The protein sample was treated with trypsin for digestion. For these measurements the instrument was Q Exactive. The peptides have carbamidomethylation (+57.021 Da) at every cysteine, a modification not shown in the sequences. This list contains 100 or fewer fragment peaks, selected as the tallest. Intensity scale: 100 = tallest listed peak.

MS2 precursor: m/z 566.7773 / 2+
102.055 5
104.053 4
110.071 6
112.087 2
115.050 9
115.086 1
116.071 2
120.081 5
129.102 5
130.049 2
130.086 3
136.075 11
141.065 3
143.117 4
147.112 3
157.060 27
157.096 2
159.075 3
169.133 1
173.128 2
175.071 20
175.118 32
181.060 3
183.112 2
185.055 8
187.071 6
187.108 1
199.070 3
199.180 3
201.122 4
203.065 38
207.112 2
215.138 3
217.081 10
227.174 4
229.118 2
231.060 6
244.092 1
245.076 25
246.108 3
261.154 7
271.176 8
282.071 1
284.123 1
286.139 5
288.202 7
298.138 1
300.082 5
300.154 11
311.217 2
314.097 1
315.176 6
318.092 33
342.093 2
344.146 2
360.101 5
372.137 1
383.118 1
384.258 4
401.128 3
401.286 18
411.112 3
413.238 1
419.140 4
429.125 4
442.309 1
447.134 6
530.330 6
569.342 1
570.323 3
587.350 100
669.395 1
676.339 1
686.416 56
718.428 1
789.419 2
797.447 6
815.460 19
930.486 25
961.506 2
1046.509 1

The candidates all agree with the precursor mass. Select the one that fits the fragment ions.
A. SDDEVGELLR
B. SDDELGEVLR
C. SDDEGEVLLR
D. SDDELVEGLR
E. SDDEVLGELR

A

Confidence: 0.99
Fragment ions:
175.118 → y1+
288.202 → y2+
401.286 → y3+
530.330 → y4+
587.350 → y5+
686.416 → y6+
815.460 → y7+
930.486 → y8+
203.065 → b2+
318.092 → b3+
447.134 → b4+
271.176 → y2-NH3+
384.258 → y3-NH3+
569.342 → y5-H2O+
570.323 → y5-NH3+
669.395 → y6-NH3+
797.447 → y7-H2O+
185.055 → b2-H2O+
300.082 → b3-H2O+
429.125 → b4-H2O+
175.071 → a2+
419.140 → a4+
129.102 → VG-CO internal
157.096 → VG internal
159.075 → GE-CO internal
187.071 → GE internal
199.180 → LL-CO internal
201.122 → EV-CO internal
217.081 → DE-CO internal
227.174 → LL internal
229.118 → EV internal
231.060 → DD internal
245.076 → DE internal
286.139 → EVG internal
300.154 → GEL internal
342.093 → DDE-H2O internal
344.146 → DEV internal
360.101 → DDE internal
413.238 → GELL internal
102.055 → imm(E)
112.087 → imm(R-NH3)